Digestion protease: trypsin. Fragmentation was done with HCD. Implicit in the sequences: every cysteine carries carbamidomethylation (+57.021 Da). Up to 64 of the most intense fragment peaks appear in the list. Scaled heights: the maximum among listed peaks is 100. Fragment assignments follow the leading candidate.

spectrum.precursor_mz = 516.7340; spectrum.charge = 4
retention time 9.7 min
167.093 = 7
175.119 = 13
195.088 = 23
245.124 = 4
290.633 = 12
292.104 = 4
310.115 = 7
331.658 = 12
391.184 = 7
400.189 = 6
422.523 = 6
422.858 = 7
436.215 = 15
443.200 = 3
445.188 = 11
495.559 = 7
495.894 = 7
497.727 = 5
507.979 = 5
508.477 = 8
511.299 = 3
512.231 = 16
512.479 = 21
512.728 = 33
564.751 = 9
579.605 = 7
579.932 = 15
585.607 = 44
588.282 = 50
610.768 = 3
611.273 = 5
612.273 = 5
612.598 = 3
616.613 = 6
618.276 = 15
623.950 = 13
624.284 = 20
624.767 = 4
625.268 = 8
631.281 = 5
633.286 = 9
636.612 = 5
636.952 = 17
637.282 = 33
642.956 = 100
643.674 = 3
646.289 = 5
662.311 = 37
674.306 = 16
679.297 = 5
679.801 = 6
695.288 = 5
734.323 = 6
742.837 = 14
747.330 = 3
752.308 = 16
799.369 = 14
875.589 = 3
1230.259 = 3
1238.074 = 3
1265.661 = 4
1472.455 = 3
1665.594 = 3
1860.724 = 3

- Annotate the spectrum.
  167.093: a2
175.119: y1
195.088: b2
245.124: y2-NH3
290.633: b6 2+
292.104: b3-H2O
310.115: b3
331.658: y6 2+
391.184: y7-H2O 2+
400.189: y7 2+
422.523: b12 3+
422.858: b12 3+ iso1
436.215: y4
445.188: b9 2+
495.559: y13 3+
495.894: y13 3+ iso1
512.231: prec-H2O 4+
512.479: prec-NH3 4+
512.728: prec-NH3 4+ iso1
585.607: y16 3+
588.282: y10 2+
623.950: y17 3+
624.284: y17 3+ iso1
624.767: b12-NH3 2+
633.286: b12 2+
637.282: y11-NH3 2+
642.956: y18 3+
662.311: y6
674.306: y12 2+
734.323: y13-NH3 2+
742.837: y13 2+
799.369: y7

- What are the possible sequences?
  1) HGDGGRHGDGYRHPESSSR: 99%

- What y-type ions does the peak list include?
  y1, y4, y6, y7, y10, y12, y13, y16, y17 and y18.

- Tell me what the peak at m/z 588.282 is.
  It is y10 2+ at m/z 588.282: the last 10 residues (GYRHPESSSR), charge 2+.